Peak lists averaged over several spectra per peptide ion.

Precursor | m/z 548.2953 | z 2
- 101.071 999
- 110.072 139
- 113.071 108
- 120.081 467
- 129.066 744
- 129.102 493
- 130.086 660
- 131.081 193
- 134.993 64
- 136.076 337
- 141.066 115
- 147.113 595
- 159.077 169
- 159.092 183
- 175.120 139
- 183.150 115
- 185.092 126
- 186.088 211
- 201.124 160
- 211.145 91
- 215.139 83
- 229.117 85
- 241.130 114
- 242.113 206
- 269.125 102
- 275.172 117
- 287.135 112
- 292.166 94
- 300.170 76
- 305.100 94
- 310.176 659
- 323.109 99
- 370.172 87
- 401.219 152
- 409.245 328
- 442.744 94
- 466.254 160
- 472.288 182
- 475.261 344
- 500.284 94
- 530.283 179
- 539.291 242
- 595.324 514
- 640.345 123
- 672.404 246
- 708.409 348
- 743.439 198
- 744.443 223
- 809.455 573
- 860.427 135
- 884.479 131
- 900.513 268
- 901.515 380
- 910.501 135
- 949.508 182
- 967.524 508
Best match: GAGTTLWVYK, 99%
Calculated mass: 1094.5760 Da | Share of listed intensity explained: 66% | Order not shown by the fragments: G1-A2
Assigned peaks: {"101.071": "a2", "129.066": "b2", "130.086": "y1-NH3", "310.176": "y2", "147.113": "y1", "809.455": "y6", "595.324": "y4", "967.524": "y8", "129.102": "y1-H2O", "708.409": "y5", "475.261": "y8-H2O(2+)", "136.076": "imm Y", "409.245": "y3", "539.291": "p-H2O(2+)", "186.088": "b3", "131.081": "internal-GT-CO", "159.092": "imm W", "159.077": "internal-GT", "401.219": "internal-TLW", "910.501": "y7", "141.066": "internal-GT-H2O", "287.135": "b4", "269.125": "b4-H2O", "292.166": "y2-H2O", "500.284": "internal-TLWV", "370.172": "b5-H2O", "215.139": "internal-TL", "300.170": "internal-LW"}

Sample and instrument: Species: Escherichia coli. Peptide fragmentation: HCD.